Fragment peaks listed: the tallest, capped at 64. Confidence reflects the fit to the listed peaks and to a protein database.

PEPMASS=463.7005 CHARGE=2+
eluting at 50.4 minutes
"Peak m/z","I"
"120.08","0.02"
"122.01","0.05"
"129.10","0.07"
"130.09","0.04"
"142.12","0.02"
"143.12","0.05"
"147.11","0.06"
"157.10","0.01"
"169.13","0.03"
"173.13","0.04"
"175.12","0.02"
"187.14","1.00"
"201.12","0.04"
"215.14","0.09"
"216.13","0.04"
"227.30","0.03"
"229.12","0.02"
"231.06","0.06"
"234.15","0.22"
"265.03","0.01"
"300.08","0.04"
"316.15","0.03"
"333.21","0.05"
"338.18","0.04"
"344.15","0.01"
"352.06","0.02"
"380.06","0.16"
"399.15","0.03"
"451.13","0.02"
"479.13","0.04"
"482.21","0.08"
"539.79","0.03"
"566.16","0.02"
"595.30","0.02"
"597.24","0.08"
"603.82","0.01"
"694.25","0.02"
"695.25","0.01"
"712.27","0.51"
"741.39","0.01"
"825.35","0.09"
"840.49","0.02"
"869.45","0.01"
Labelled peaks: 147.11 y1, 234.15 y2, 333.21 y3, 482.21 y4, 597.24 y5, 712.27 y6, 825.35 y7, 215.14 b2, 129.10 y1-H2O, 130.09 y1-NH3, 216.13 y2-H2O, 694.25 y6-H2O, 187.14 a2, 201.12 int LD-CO, 229.12 int LD, 231.06 int DD, 265.03 int DC[+45.9877], 344.15 int LDD, 380.06 int DDC[+45.9877], 451.13 int DC[+45.9877]VS, 479.13 int DDC[+45.9877]V
Proposed peptide: TLDDC[+45.9877]VSK
Match confidence: 99%
Not ruled out: n/a
PTMs: methylthio (MMTS) blocking on C5
Elemental formula: C36H63N9O15S2
Monoisotopic mass: 925.3885 Da
Precursor mass error: -2.2 ppm
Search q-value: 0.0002

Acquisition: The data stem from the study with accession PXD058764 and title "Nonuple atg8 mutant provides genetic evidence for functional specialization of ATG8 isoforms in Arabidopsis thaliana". The analysed material came from Arabidopsis thaliana. The sample: strain: Col-0; material: seedlings, 7-day-old; extract: streptavidin pull-down of biotinylated proteins, on-bead trypsin digest. Proteins were proteolysed with trypsin. These are HCD spectra acquired on Orbitrap Exploris 480.